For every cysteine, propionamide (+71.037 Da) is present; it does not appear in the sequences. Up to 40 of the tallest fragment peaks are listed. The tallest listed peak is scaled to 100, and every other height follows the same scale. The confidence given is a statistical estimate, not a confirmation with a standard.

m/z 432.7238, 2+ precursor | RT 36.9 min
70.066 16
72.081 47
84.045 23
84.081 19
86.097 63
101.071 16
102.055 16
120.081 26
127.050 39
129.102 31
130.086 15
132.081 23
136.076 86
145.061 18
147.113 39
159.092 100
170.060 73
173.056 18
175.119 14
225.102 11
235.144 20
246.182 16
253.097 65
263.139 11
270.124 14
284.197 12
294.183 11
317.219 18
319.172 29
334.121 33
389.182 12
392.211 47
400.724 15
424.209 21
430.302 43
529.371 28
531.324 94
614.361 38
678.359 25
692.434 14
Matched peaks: 72.081 [imm V] | 86.097 [imm L/I] | 159.092 [imm W] | 175.119 [y1+] | 270.124 [b2-CH4SO+] | 319.172 [y3+] | 334.121 [b2+] | 400.724 [p-CH4SO++] | 424.209 [p-NH3++] | 531.324 [y5+] | 614.361 [y6-CH4SO+] | 678.359 [y6+]
Candidate: WM[Oxidation]VLSGR - 99%
PTMs: oxidation on M2
Molecular formula: C38H61N11O10S
Matched intensity: 39%
Bond coverage: 4 of 6

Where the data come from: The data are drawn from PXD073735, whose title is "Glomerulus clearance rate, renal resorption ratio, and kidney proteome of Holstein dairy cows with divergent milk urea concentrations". Sample species: Bos taurus. Conditions of this sample: strain: German Holstein; material: kidney cortex and medulla; medium: total mixed ration, 15% crude protein. The proteins were cleaved with trypsin. The instrument used was Q Exactive HF.